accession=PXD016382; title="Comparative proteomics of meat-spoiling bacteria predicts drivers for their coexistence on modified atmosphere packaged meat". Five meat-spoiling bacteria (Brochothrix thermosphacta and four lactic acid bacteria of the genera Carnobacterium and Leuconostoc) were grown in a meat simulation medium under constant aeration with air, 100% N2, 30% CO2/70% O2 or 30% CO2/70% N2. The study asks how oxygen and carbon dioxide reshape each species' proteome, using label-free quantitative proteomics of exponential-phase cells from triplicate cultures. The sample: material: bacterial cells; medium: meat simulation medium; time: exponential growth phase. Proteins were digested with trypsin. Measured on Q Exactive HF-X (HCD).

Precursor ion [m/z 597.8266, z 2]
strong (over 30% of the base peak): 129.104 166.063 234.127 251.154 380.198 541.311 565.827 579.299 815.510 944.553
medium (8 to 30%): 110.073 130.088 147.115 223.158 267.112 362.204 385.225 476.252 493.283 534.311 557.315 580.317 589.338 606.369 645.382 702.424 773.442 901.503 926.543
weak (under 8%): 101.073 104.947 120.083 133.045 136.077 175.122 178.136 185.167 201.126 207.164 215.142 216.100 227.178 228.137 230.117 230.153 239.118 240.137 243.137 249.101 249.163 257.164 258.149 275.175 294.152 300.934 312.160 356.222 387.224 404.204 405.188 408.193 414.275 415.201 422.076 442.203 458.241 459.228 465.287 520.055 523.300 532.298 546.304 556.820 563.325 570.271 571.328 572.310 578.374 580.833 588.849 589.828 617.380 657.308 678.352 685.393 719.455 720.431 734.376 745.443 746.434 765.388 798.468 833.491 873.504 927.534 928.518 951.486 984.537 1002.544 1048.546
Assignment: RLDFIQQM[Oxidation]K - probable, 90%
PTMs: oxidation on M8
Theoretical neutral mass: 1193.6227 Da
Precursor mass error: +13.4 ppm
Cleavages seen: 6 of 8
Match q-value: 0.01
Observed mass: 1193.639 Da
Ions assigned: [(101.073, "imm. Q"), (120.083, "imm. F"), (129.104, "y1-H2O"), (130.088, "y1-NH3"), (147.115, "y1"), (230.153, "y2-CH4SO"), (294.152, "y2"), (385.225, "b3"), (387.224, "b6++"), (404.204, "y3-H2O"), (405.188, "y3-NH3"), (532.298, "b4"), (565.827, "precursor-CH4SO++"), (645.382, "b5"), (745.443, "a6"), (746.434, "y6-CH4SO"), (773.442, "b6"), (873.504, "a7"), (901.503, "b7"), (984.537, "b8-CH4SO"), (1048.546, "b8")]
Likely interfering peptide: LHELLINSQK/2 at m/z 597.85, with b2 251.154, y2 275.175, b3 380.198, y4 476.252, b4 493.283, y5 589.338, b5 606.369, y6 702.424, b6 719.455, y7 815.510, y8 944.553